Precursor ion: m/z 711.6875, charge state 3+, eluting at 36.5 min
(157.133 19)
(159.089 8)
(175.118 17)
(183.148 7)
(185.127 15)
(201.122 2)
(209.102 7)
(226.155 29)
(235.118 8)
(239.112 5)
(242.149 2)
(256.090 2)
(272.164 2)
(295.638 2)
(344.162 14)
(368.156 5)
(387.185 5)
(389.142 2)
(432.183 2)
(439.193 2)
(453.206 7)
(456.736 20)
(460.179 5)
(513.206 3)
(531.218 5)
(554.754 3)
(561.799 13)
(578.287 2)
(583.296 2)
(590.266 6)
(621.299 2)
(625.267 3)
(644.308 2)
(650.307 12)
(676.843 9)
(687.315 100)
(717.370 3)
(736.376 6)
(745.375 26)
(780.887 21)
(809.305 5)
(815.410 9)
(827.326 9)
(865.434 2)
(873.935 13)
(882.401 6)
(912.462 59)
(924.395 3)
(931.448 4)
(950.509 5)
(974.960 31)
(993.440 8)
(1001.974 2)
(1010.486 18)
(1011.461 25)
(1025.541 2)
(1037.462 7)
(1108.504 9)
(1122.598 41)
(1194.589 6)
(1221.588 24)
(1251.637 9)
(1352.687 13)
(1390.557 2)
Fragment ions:
mz,ion
175.118,y1 +R
453.206,y3 +YD
590.266,y4 +H
295.638,y4++
687.315,y5 +P
344.162,y5++
815.410,y6 +K
912.462,y7 +P
456.736,y7++
1025.541,y8 +L
1122.598,y9 +P
561.799,y9++
1251.637,y10 +E
1352.687,y11 +T
676.843,y11++
745.375,y12++ +H
780.887,y13++ +A
873.935,y14++ +W
931.448,y15++ +D
621.299,y15+++
974.960,y16++ +S
650.307,y16+++
1010.486,y17++ +A
185.127,b2 +IA
387.185,b4 +SD
644.308,b6 +WA
882.401,b8 +HT
1108.504,b10 +EP
554.754,b10++
1221.588,b11 +L
736.376,y12-H2O++
1001.974,y17-NH3++
993.440,b9-H2O
157.133,a2
209.102,int. AH
226.155,int. PK
235.118,int. PH
239.112,int. HT
368.156,int. HTE
389.142,int. SDW
439.193,int. AHTE
460.179,int. ASDW
513.206,int. PHYD
159.089,immonium W
Suggested sequence: IASDWAHTEPLPKPHYDR (99%)
Elemental formula: C97H141N27O28; Calculated mass: 2132.0439 Da; Precursor mass error: -1.5 ppm; Explained intensity: 87%; Backbone bonds with an ion: 16 of 17; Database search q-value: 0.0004

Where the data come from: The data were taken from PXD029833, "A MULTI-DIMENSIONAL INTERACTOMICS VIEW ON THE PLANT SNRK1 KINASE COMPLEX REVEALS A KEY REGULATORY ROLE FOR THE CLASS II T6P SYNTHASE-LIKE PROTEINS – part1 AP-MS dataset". Derived from Arabidopsis thaliana. Proteolytic enzyme: trypsin.